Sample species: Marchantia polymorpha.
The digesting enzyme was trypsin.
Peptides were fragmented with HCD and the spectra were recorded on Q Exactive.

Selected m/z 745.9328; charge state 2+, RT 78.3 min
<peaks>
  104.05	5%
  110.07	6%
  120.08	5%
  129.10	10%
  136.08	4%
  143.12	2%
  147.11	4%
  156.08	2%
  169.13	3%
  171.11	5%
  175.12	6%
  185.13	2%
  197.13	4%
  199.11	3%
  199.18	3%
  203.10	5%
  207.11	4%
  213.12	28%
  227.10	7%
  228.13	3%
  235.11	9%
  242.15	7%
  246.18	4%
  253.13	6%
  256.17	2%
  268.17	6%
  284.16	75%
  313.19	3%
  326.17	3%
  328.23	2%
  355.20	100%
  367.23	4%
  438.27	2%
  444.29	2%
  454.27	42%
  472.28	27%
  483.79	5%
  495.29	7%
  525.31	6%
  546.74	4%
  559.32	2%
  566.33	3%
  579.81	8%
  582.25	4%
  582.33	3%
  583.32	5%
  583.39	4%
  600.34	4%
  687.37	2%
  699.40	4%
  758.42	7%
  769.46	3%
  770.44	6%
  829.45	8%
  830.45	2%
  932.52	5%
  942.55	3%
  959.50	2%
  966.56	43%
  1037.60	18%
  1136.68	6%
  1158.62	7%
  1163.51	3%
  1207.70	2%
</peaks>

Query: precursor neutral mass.
Neutral mass: 1489.851 Da; formula: (m/z − 1.00728) × 2.

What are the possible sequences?
- [Acetyl]-AVAAVAPVAVQPEVK (99%)

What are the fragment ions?
129.10: y1-H2O, 143.12: internal VA-CO, 147.11: y1, 169.13: internal PV-CO, 171.11: internal VA, 185.13: a2, 197.13: internal PV, 199.11: internal PE-CO, 213.12: b2, 227.10: internal PE, 228.13: internal VQ, 242.15: internal VAA, 246.18: y2, 256.17: a3, 268.17: internal VAP, 284.16: b3, 313.19: internal AAVA, 326.17: internal PEV, 355.20: b4, 367.23: internal VAPV, 454.27: b5, 472.28: y4, 483.79: y9²⁺, 495.29: internal PVAVQ, 525.31: b6, 600.34: y5, 699.40: y6, 770.44: y7, 966.56: y9, 1037.60: y10, 1136.68: y11, 1207.70: y12

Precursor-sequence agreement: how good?
Expected m/z 745.9325; deviation +0.4 ppm.

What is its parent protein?
Small ribosomal subunit protein uS7 domain-containing protein (AXG93_1550s1160, A0A176WQ19), residues 2 to 16.